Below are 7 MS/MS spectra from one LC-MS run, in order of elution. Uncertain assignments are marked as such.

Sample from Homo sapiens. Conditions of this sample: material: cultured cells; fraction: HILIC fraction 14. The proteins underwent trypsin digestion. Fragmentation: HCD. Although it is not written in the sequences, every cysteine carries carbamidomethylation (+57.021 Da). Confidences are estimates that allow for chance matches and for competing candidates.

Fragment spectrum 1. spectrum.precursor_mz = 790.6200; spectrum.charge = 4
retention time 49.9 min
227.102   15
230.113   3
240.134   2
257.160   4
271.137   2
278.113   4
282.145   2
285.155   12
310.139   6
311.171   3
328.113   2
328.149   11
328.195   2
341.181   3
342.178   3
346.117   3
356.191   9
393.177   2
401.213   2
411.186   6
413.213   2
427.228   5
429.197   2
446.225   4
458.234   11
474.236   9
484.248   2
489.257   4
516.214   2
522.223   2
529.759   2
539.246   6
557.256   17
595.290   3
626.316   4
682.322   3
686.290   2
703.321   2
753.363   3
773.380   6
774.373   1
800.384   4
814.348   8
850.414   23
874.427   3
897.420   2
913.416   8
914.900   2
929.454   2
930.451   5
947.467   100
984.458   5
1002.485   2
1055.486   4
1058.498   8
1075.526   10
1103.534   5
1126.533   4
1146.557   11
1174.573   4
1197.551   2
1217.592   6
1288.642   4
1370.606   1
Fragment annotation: 227.10: PE internal | 257.16: KQ internal | 271.14: AAQ internal | 285.16: GQV internal | 310.14: PET-H2O internal | 328.15: PET internal | 341.18: PDK internal | 342.18: AAAQ internal | 346.12: QCG internal | 356.19: GQVA internal | 401.21: y3+ | 429.20: PETT internal | 458.23: y4+ | 474.24: y9++ | 516.21: b5+ | 529.76: y10-NH3++ | 595.29: y5+ | 682.32: y6+ | 686.29: PDKQCG internal | 753.36: y7+ | 850.41: y8+ | 929.45: y9-H2O+ | 930.45: y9-NH3+ | 947.47: y9+ | 1058.50: y10-NH3+ | 1075.53: y10+ | 1146.56: y11+ | 1217.59: y12+ | 1288.64: y13+
Candidates:
1. GMPETTQ[Deamidated]PDKQCGQVAAAAAAQPPASHGPER, probability 30%
2. GMPETTQPDKQCGQ[Deamidated]VAAAAAAQPPASHGPER, probability 25%
3. GMPETTQPDKQ[Deamidated]CGQVAAAAAAQPPASHGPER, probability 25%
4. GMPETTQPDKQCGQVAAAAAAQPPASHGPER with an M+1 precursor, probability 5%
Apparently also in the isolation window: YNQATQTFHQWR (2+, m/z 790.37): 278.11: b2+ | 489.26: y3+ | 626.32: y4+ | 773.38: y5+ | 874.43: y6+ | 1002.49: y7+ | 1103.53: y8+ | 1174.57: y9+

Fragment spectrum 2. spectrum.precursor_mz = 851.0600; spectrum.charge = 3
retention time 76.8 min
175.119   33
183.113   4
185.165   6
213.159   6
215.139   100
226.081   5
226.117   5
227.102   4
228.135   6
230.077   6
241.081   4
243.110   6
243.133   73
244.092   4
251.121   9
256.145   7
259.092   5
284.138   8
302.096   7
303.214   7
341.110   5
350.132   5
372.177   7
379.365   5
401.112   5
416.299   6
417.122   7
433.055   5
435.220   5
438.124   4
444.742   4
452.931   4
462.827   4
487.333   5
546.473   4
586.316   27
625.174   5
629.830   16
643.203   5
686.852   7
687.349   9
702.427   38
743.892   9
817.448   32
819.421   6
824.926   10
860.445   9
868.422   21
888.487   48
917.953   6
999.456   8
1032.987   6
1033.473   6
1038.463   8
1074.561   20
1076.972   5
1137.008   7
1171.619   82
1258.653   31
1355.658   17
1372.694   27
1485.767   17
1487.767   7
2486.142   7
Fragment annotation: 175.12: y1+ | 215.14: a2+ | 228.14: LN internal | 230.08: DN internal | 241.08: EE-H2O internal | 243.13: b2+ | 256.15: PW-CO internal | 259.09: EE internal | 284.14: PW internal | 302.10: DDA internal | 303.21: y2+ | 350.13: DAY internal | 372.18: b3+ | 416.30: y3+ | 417.12: DDDA internal | 444.74: y8++ | 487.33: y4+ | 586.32: y10++ | 629.83: y11++ | 686.85: y12++ | 687.35: y12++ iso1 | 702.43: y6+ | 817.45: y7+ | 824.93: y14++ | 860.45: y15++ | 888.49: y8+ | 917.95: y16++ | 1032.99: y18++ | 1074.56: y9+ | 1171.62: y10+ | 1258.65: y11+ | 1355.66: y12-NH3+ | 1372.69: y12+ | 1485.77: y13+
Candidates:
1. LEEN[Deamidated]DDDAYLNSPWADNTALKR, probability 75%
2. LEENDDDAYLNSPWADNTALKR with an M+1 precursor, probability 25%

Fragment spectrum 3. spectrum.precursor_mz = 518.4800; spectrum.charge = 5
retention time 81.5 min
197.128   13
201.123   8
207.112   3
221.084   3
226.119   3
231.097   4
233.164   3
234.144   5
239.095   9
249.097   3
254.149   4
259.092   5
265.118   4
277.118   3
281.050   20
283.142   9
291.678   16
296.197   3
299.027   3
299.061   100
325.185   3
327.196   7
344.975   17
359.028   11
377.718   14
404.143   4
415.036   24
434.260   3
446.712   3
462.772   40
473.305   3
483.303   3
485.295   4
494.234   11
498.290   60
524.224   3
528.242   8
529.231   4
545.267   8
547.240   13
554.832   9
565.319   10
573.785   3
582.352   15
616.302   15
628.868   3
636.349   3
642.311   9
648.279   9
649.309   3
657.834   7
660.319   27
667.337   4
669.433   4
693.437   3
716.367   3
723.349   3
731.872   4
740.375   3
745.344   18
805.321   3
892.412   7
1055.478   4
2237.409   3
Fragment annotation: 249.10: b2-NH3+ | 291.68: y5++ | 296.20: PVV internal | 327.20: y6++ | 377.72: y7++ | 434.26: y8++ | 462.77: y9++ | 485.30: y4+ | 494.23: b14+++ | 498.29: y10++ | 524.22: b5+ | 554.83: y11++ | 565.32: y5-NH3+ | 582.35: y5+ | 636.35: y6-NH3+ | 667.34: b13++ | 805.32: b8-H2O+
Candidates:
1. QHNSGPN[Deamidated]SKPVVSFIAGLTAPPGRR, probability 40%
2. QHNSGPNSKPVVSFIAGLTAPPGRR with an M+1 precursor, probability 40%
3. Q[Deamidated]HNSGPNSKPVVSFIAGLTAPPGRR, probability 5%

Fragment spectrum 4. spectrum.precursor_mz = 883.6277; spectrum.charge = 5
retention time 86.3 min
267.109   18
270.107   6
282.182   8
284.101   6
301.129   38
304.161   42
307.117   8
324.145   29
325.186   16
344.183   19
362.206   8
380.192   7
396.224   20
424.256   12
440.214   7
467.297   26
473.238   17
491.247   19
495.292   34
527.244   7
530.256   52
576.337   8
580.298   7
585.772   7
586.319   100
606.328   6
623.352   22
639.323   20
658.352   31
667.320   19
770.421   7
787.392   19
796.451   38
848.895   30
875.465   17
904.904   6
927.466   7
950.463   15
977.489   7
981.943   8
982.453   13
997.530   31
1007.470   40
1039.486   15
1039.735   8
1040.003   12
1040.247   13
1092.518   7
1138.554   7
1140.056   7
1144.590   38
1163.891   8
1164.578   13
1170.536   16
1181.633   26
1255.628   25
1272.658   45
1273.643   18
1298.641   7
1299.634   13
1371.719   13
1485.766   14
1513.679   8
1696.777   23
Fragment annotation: 304.16: y2+ | 344.18: ITE internal | 362.21: b3+ | 380.19: LHE internal | 473.24: b4-H2O+ | 491.25: b4+ | 527.24: PGEDK internal | 530.26: y4+ | 585.77: y9++ | 586.32: b5-H2O+ | 658.35: y5+ | 787.39: y6+ | 848.90: y14++ | 904.90: y15-NH3++ | 927.47: b7+ | 950.46: y7+ | 981.94: y16++ | 1007.47: y8+ | 1039.49: b27+++ | 1138.55: b9+ | 1170.54: y9+ | 1298.64: y10+ | 1696.78: y14+
Candidates:
1. FITEIWHPNVDKNGDVCISILHEPGEDKYGYEKPEER, probability 90%
Modifications: only the fixed ones; Chemical formula: C197H293N51O63S; Explained intensity: 42%; Bonds covered: 14 of 36

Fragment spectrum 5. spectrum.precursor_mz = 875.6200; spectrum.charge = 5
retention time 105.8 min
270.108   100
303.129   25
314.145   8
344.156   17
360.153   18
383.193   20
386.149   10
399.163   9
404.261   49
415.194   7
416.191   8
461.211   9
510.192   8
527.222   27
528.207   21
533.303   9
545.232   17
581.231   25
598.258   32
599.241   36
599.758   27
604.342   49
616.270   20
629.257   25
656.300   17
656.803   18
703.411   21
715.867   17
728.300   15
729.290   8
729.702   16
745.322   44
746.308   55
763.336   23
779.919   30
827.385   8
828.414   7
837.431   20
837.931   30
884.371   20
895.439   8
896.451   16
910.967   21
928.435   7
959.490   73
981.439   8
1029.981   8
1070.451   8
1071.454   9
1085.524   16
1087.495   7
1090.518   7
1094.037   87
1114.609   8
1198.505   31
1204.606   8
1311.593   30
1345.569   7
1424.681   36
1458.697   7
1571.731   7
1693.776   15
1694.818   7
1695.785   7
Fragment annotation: 270.11: PGD internal | 303.13: b3+ | 314.15: GGQA internal | 344.16: TGGQ internal | 360.15: b4+ | 383.19: LPGD internal | 386.15: PQC internal | 399.16: b5-H2O+ | 404.26: y3+ | 527.22: b6-H2O+ | 528.21: b6-NH3+ | 533.30: y4+ | 545.23: b6+ | 598.26: b7-H2O+ | 599.24: b7-NH3+ | 604.34: y5+ | 616.27: b7+ | 629.26: PGDPFD internal | 703.41: y6+ | 729.70: y20+++ | 745.32: b8-H2O+ | 746.31: b8-NH3+ | 763.34: b8+ | 779.92: y14++ | 837.43: y15++ | 837.93: y15++ iso1 | 910.97: y16++ | 959.49: y17++ | 1085.52: y20-NH3++ | 1094.04: y20++ | 1114.61: y10+
Candidates:
1. SNTGGQAFPQCVFDHWQILPGDPFDNSSRPSQVVAETRK with an M+1 precursor, probability 50%
2. SNTGGQAFPQCVFDHWQ[Deamidated]ILPGDPFDNSSRPSQVVAETRK, probability 25%
3. SNTGGQAFPQ[Deamidated]CVFDHWQILPGDPFDNSSRPSQVVAETRK, probability 15%

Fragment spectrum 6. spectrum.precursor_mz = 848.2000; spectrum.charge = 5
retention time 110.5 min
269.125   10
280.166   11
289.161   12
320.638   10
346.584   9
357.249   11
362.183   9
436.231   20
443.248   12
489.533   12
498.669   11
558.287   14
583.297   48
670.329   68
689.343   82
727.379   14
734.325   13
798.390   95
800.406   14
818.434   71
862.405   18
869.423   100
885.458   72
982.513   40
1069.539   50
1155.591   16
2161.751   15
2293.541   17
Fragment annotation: 289.16: y2+ | 436.23: y3+ | 443.25: TLLD internal | 583.30: y4+ | 670.33: y5+ | 798.39: y6+ | 869.42: y7+ | 982.51: y8+ | 1069.54: y9+
Candidates:
1. KLPREEEEEEEDDDEEEKAPVTLLDAQSLAQSFFNR with an M+1 precursor, probability 55%

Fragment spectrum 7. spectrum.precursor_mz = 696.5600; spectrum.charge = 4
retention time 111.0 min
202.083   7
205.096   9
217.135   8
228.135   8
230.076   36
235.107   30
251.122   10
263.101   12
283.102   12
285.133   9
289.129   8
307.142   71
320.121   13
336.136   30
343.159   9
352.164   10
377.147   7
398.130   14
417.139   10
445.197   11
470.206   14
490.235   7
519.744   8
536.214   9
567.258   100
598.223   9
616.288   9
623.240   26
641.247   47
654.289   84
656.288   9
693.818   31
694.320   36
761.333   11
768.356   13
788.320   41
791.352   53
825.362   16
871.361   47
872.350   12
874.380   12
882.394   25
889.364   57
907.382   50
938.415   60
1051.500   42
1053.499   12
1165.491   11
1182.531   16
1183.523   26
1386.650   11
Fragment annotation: 202.08: ND-CO internal | 205.10: FG internal | 230.08: ND internal | 235.11: DF-CO internal | 263.10: DF internal | 283.10: b3-H2O+ | 285.13: FH internal | 307.14: y2+ | 320.12: DFG internal | 336.14: GFM internal | 352.16: FGF internal | 398.13: b4-H2O+ | 470.21: y3+ | 567.26: y4+ | 641.25: b6-H2O+ | 654.29: y5+ | 693.82: y11++ | 694.32: y11++ iso1 | 788.32: b7-H2O+ | 791.35: y6+ | 889.36: b8-H2O+ | 907.38: b8+ | 938.42: y7+ | 1051.50: y8+ | 1182.53: y9+
Candidates:
1. EGNDKDFTLN[Deamidated]DFGFMIFHSPYCK, probability 90%
2. EGNDKDFTLNDFGFMIFHSPYCK with an M+1 precursor, probability 5%
Modifications: deamidation on N10; Chemical formula: C126H175N29O39S2; Explained intensity: 72%; Bonds covered: 10 of 22